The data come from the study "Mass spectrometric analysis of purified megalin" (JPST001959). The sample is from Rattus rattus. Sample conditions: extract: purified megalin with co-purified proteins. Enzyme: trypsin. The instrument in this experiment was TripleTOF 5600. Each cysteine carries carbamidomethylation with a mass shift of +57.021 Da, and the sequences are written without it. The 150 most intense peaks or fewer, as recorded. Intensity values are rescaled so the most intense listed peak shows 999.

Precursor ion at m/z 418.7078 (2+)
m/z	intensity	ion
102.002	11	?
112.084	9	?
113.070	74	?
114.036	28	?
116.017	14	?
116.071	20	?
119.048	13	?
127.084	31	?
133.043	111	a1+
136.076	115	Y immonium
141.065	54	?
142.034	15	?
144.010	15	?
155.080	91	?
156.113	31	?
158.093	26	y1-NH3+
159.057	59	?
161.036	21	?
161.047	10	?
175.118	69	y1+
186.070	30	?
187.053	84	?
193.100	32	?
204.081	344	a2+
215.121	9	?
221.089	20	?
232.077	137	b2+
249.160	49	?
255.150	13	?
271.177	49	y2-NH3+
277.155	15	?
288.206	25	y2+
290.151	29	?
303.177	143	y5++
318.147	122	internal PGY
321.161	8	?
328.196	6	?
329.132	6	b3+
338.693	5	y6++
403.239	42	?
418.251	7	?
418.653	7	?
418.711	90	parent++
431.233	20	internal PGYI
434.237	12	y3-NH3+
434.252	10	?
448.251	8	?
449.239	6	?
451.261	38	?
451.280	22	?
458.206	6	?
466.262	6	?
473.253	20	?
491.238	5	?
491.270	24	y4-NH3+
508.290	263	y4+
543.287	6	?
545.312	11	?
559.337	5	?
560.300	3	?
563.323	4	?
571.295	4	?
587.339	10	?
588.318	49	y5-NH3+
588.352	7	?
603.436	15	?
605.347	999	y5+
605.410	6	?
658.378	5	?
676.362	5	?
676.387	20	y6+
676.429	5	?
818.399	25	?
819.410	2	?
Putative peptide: CAPGYIR
Posterior probability: 99%
Calculated mass: 835.4011 Da
Mass error: -0.0 ppm
Share of listed intensity explained: 71%
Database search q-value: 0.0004